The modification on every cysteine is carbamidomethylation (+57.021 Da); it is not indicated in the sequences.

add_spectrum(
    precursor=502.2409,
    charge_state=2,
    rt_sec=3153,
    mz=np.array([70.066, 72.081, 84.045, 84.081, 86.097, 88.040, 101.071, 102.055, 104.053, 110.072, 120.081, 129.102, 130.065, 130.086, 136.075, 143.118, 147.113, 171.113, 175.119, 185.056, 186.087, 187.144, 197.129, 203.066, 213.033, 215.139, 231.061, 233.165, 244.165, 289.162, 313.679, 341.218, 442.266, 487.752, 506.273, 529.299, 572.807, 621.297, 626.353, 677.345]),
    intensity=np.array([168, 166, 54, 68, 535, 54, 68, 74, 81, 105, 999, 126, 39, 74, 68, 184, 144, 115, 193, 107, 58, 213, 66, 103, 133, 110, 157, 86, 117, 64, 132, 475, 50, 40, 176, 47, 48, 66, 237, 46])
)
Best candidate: DDFPSTPPK (0.99)
PTMs: none
Formula: C45H66N10O16
Calculated monoisotopic mass: 1002.4658 Da
Mass error: +1.4 ppm
Explained intensity: 50%
Cleavages seen: 7 of 8
Neutral mass: 1002.467 Da
Assignments:
- Imm-F, 120.081
- y3, 341.218
- y6, 626.353
- Imm-P, 70.066
- b2, 231.061
- y1, 147.113
- y6(2+), 313.679
- y1-H2O, 129.102
- y2, 244.165
- a2, 203.066
- y1-NH3, 130.086
- Imm-K-NH3, 84.081
- a1, 88.040
- y4, 442.266
- y5, 529.299

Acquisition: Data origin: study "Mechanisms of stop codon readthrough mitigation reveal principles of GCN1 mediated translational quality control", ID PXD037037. Species listed for the study: Caenorhabditis elegans and Homo sapiens. Protease: trypsin. How were the spectra acquired? On Q Exactive HF, using HCD.